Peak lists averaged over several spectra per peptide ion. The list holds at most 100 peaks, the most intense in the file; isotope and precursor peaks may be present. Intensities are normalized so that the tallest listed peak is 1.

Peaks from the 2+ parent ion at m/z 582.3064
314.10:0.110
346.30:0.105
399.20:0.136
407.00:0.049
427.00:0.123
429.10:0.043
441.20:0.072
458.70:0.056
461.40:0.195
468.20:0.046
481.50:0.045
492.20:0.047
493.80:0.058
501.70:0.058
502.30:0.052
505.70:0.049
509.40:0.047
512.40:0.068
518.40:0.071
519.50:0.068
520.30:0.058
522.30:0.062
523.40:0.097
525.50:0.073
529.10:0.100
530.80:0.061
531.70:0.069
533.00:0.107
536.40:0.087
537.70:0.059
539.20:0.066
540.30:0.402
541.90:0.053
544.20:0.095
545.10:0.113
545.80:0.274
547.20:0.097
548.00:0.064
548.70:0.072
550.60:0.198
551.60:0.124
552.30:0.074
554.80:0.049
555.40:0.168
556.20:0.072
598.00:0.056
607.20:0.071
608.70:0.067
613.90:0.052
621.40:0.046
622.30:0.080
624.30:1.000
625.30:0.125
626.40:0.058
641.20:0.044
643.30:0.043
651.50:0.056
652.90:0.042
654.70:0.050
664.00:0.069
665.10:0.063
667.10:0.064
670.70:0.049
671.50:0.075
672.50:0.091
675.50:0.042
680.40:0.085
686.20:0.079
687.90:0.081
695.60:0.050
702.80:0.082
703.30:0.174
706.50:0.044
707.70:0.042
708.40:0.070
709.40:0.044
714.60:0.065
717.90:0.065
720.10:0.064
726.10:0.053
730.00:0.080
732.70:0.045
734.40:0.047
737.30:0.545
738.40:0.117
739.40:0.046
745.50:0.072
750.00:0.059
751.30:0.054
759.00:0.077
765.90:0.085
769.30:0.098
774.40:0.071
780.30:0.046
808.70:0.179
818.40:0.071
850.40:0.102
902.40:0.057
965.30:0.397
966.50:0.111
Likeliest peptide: VVDILYDGNR
Assignment confidence: 99%
Modified residues: none | Share of listed intensity explained: 39% | Bond coverage: 7 of 9 | Source protein: Putative hydroxymethylpyrimidine/phosphomethylpyrimidine kinase 2 (SPBP8B7.18c, O94266) | Protein positions: 234-243 | Organism: Schizosaccharomyces pombe
Fragment ions: 346.30 [y3]; 461.40 [y4]; 624.30 [y5]; 737.30 [y6]; 850.40 [y7]; 965.30 [y8]; 533.00 [y9++]; 314.10 [b3]; 427.00 [b4]; 540.30 [b5]; 703.30 [b6]; 818.40 [b7]; 522.30 [b5-H2O]; 399.20 [a4]; 625.30 [y5 M+1]; 738.40 [y6 M+1]

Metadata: The sample derives from Schizosaccharomyces pombe. For these spectra the fragmentation method was CID. Low-resolution MS/MS; allow 0.5 m/z on fragment masses.